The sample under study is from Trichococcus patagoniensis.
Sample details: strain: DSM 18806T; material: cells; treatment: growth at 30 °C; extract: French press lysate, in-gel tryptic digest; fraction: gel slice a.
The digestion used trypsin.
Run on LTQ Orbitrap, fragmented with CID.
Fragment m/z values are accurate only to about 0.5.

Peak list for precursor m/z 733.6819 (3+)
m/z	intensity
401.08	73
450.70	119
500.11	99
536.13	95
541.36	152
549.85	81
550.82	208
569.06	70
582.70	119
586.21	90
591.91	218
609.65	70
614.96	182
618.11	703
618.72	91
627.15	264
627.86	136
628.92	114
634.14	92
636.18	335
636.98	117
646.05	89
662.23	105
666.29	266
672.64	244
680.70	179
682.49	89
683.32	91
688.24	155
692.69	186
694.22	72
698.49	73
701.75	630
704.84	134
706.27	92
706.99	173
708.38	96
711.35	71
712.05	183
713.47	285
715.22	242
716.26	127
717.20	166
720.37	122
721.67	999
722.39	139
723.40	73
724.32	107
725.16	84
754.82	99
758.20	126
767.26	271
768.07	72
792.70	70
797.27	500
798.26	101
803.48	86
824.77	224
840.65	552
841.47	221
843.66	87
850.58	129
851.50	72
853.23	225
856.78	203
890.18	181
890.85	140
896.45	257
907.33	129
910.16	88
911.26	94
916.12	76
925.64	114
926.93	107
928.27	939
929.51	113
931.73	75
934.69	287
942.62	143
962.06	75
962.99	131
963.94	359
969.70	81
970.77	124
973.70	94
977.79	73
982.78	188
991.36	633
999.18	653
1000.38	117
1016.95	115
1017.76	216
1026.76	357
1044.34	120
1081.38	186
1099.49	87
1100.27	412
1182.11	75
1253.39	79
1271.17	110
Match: EEEVQKENLTAMMDGYIAK
Confidence: 0.99
Modified residues: none | Formula: C93H151N23O34S2 | Calculated monoisotopic mass: 2198.0235 Da | Precursor mass error: +0.2 ppm | Matched intensity: 35% | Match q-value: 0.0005 | Source protein: Formate acetyltransferase (C8U37_10827, A0A2T5IKY9) | Protein's organism: Trichococcus patagoniensis | Precursor neutral mass: 2198.024 Da
Annotated peaks: [(500.11, "y9^2+"), (636.18, "b11^2+"), (666.29, "y6"), (701.75, "b12^2+"), (767.26, "b13^2+"), (792.70, "y14^2+"), (797.27, "y7"), (798.26, "y7 M+1"), (824.77, "b14^2+"), (853.23, "b15^2+"), (856.78, "y15^2+"), (928.27, "y8"), (934.69, "b16^2+"), (962.06, "y17-18^2+"), (970.77, "y17^2+"), (991.36, "b17^2+"), (999.18, "y9"), (1026.76, "b18^2+"), (1099.49, "b9"), (1100.27, "y10"), (1253.39, "b11-18")]